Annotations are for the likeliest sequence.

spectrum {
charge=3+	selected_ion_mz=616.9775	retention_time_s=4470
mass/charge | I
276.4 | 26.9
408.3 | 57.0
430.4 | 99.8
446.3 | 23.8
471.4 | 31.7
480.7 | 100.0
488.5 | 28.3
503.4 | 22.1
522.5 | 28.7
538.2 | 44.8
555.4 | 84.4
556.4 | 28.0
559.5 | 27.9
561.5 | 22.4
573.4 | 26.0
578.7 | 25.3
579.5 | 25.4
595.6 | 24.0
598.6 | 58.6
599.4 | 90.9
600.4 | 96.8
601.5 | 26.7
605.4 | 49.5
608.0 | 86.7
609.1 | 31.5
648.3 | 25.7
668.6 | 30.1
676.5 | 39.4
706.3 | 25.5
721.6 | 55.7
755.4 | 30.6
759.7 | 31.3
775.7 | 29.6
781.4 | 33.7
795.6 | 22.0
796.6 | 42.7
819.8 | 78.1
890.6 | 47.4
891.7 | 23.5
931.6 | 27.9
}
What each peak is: [(408.3, "y3 +FNK"), (555.4, "y4 +F"), (668.6, "y5 +L"), (796.6, "y7 +GA"), (538.2, "y9^2 +YD"), (430.4, "b5"), (676.5, "b7 +FV"), (775.7, "b8 +V"), (648.3, "b13^2"), (721.6, "b14^2 +F"), (559.5, "b6-H2O"), (556.4, "y4 13C")]
Putative IDs: {"VDGTGFVVYDGALFFNK": 0.90}
Modified residues: none
Formula: C88H125N19O25
Calculated monoisotopic mass: 1847.9094 Da
Error: +0.7 ppm
Explained intensity: 33%
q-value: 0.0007
Source protein: Adhesion G protein-coupled receptor L3 (Adgrl3, Q80TS3)
Protein positions: 274-290
Species: Mus musculus
Measured neutral mass: 1847.911 Da
Residues whose order the peaks leave open: V1-G5, F6-V7, Y9-D10, G11-A12, F15-K17

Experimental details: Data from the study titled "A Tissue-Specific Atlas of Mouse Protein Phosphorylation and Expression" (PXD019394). The sample derives from Mus musculus. Recorded for this sample: run type: fraction series; material: brain; extract: whole proteome, in-gel tryptic digest; fraction: 4. The digesting enzyme was trypsin. How were the spectra acquired? On LTQ Orbitrap, using CID. Fragment m/z values are accurate only to about 0.5.